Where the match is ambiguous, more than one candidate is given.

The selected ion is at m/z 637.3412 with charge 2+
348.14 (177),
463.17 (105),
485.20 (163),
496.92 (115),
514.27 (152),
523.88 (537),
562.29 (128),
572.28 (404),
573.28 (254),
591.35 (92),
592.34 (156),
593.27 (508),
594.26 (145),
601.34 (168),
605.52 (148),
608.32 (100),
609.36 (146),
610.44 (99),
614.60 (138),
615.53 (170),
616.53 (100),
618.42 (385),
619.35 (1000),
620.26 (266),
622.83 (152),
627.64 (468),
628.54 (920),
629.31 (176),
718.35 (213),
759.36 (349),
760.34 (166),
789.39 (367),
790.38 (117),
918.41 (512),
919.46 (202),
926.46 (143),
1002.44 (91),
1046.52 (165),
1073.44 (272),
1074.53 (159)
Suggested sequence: NLKEAGVVDSGGK
Confidence: firm
Other candidates: none found
Error: +0.4 ppm; Intensity explained: 37%; Cleavages seen: 7 of 12; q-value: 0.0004; From protein: Phosphatase (CD630_25610, Q182P9); Location: 177-189; Residues whose order the peaks leave open: N1-L2, G6-V7, S10-K13
Matched peaks: y4 = 348.14, y5 = 463.17, b4 = 485.20, y11++ = 523.88, y6 = 562.29, precursor-H2O++ = 628.54, y8 = 718.35, y9 = 789.39, y9 13C = 790.38, y10 = 918.41, y10 13C = 919.46, b9 = 926.46, y11 = 1046.52

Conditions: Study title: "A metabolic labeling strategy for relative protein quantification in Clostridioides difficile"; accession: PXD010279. Origin (species): Clostridioides difficile 630. The protease here was trypsin. Fragmentation: CID; instrument: LTQ Orbitrap Velos. Fragment tolerance: 0.5 m/z.